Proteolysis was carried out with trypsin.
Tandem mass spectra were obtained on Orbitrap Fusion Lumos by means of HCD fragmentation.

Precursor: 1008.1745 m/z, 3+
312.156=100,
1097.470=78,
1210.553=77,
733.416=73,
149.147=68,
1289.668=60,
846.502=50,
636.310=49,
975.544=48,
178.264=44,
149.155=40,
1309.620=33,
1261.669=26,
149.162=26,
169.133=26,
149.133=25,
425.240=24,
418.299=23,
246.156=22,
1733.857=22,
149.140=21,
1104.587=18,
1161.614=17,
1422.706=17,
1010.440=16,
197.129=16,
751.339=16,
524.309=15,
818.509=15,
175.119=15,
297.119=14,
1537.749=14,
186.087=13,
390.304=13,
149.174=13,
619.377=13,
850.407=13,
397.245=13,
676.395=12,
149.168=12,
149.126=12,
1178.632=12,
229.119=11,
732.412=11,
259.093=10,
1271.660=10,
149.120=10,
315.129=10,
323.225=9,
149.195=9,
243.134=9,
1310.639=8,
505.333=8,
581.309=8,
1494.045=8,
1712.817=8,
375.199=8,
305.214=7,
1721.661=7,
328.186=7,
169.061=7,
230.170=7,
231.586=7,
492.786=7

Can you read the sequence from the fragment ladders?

At charge 3+, a precursor m/z of 1008.1745 gives a neutral mass of 3021.502 Da.

y-ion ladder, read starting at the C-terminus, from H2O plus a proton (19.018):
y1 175.119: +156.101 = R
y2 246.156: +71.037 = A
y3 375.199: +129.043 = E
y5 636.310: +261.111 = maybe F + N; order not shown
y6 751.339: +115.029 = D
y7 850.407: +99.068 = V
y8 1010.440: +160.033 = C(+57.02)
y9 1097.470: +87.030 = S
y10 1210.553: +113.083 = L/I
y11 1309.620: +99.067 = V
y12 1422.706: +113.086 = L/I
y? 1733.857: +311.151 = a gap (residues unknown)
From the last y ion up to MH+: 1288.65 = a gap (residues unknown)

Reading the b ions from the N-terminus, with a proton (1.007) as the start:
b1 418.299: +417.292 = L/I with the terminal +304.21
b2 505.333: +87.034 = S
b3 619.377: +114.044 = N
b4 676.395: +57.018 = G
b5 733.416: +57.021 = G
b6 846.502: +113.086 = L/I
b7 975.544: +129.042 = E
b8 1104.587: +129.043 = E
b9 1161.614: +57.027 = G
b10 1289.668: +128.054 = Q

Sequence with mass gaps: [TMTpro]-LSNGGLEEGQ[311.151]LVLSC[Carbamidomethyl]VD[261.111]EAR. Any L could be I.

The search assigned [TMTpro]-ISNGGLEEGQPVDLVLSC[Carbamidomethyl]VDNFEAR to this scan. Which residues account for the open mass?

311.151 = PVD (calculated 311.148)
261.111 = NF (calculated 261.111)
Peptide mass: 3021.504 Da (calculated).

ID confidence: 0.99
Assignments: 312.16 internal PVD | 1097.47 y9 | 1210.55 y10 | 733.42 b5 | 1289.67 b10 | 846.50 b6 | 636.31 y5 | 975.54 b7 | 1309.62 y11 | 1261.67 a10 | 169.13 internal PV-CO | 425.24 internal PVDL | 418.30 b1 | 246.16 y2 | 1733.86 y15 | 1104.59 b8 | 1161.61 b9 | 1422.71 y12 | 1010.44 y8 | 197.13 internal PV | 751.34 y6 | 524.31 internal PVDLV | 818.51 a6 | 175.12 y1 | 297.12 internal EGQ-H2O | 186.09 internal GQ | 390.30 a1 | 619.38 b3 | 850.41 y7 | 676.40 b4 | 229.12 internal DL | 259.09 internal EE | 1271.66 b10-H2O | 315.13 internal EGQ | 243.13 internal LE | 505.33 b2 | 375.20 y3 | 305.21 whole tag | 328.19 internal VDL